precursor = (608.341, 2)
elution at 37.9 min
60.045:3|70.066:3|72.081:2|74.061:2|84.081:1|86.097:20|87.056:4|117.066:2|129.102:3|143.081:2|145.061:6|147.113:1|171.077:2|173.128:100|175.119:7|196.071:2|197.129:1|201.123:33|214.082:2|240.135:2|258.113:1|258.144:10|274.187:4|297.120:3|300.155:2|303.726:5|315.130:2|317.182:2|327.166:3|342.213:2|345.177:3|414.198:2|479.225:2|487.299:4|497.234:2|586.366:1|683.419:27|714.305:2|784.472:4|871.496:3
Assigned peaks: y1 175.119, y2 274.187, y4 487.299, y5 586.366, y6 683.419, y6++ 342.213, y7 784.472, y8 871.496, b2 201.123, b3 258.144, b4 345.177, b3-H2O 240.135, b4-H2O 327.166, b5-H2O 414.198, a1 60.045, a2 173.128, a4 317.182, GS-CO internal 117.066, GS internal 145.061, PV internal 197.129, imm P 70.066, imm V 72.081, imm T 74.061, imm L/I 86.097, imm N 87.056
Plausible peptides:
* SLGSSTPVNVVR [near certain]
Modified residues: none
Calculated monoisotopic mass: 1214.6619 Da
Matched intensity: 88%
Bond coverage: 9 of 11
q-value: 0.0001
Source protein: Small ribosomal subunit protein uS5 (rpsE, A0ABM9MYD2)
Measured neutral mass: 1214.667 Da
Residues the ladder does not order: S1-L2, N9-V10

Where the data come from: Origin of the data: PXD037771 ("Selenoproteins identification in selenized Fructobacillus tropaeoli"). Species of origin: Fructobacillus tropaeoli. Sample details: strain: CRL 2034; material: cell-free extract; medium: MRSf; time: 24 h growth; extract: size-exclusion chromatography selenium peak fraction, trypsin digest. The protease used was trypsin. Acquisition details: instrument Q Exactive HF, fragmentation HCD.